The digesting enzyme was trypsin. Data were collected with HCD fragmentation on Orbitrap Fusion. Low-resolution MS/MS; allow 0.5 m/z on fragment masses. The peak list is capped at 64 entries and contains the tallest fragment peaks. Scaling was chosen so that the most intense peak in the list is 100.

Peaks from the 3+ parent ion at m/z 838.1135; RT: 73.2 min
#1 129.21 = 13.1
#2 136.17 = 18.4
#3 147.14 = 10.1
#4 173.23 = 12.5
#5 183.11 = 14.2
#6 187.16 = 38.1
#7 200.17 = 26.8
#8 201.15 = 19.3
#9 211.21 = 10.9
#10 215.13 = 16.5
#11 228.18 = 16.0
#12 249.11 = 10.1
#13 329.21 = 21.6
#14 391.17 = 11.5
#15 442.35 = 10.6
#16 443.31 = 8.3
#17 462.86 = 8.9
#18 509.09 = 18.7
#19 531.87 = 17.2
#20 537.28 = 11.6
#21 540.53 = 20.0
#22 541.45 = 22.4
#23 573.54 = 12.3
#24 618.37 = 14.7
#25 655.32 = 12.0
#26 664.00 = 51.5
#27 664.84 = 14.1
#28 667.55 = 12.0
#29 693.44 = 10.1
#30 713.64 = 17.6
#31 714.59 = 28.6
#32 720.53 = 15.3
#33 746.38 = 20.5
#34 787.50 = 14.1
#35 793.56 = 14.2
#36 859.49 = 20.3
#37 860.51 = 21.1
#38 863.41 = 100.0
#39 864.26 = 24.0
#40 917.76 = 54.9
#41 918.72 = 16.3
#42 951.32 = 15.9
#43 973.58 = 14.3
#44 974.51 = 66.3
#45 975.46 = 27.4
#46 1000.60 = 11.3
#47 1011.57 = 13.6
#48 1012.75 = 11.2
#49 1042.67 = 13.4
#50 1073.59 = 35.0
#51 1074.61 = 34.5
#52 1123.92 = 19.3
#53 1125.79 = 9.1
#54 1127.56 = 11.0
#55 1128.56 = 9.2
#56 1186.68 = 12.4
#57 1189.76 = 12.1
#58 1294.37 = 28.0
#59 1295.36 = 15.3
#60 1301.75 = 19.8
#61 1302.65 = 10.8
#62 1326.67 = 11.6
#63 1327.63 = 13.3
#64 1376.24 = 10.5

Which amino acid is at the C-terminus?
Residue: lysine (K).

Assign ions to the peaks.
147.14: y(1) +K; 618.37: y(5); 746.38: y(6) +Q; 859.49: y(7) +I; 974.51: y(8) +D; 1073.59: y(9) +V; 537.28: y(9)++; 1186.68: y(10) +L; 1301.75: y(11) +D; 200.17: b(2) +AQ; 462.86: b(9)++; 1011.57: b(10) +S; 1326.67: b(13) +SLD; 664.00: b(13)++; 720.53: b(14)++ +L; 183.11: b(2)-NH3; 975.46: y(8) iso1; 1302.65: y(11) iso1

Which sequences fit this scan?
#1 AQALRGPETSSLDLVDIQTQLEK, 99%

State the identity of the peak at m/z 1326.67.
m/z 1326.67, ion b(13), the first 13 residues (AQALRGPETSSLD), charge 1+.

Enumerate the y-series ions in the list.
y1, y5, y6, y7, y8, y9, y10 and y11.

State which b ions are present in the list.
b2, b9, b10, b13 and b14.

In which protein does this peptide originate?
PEX5-related protein (Pex5l, D3YYH0), residues 119 to 141.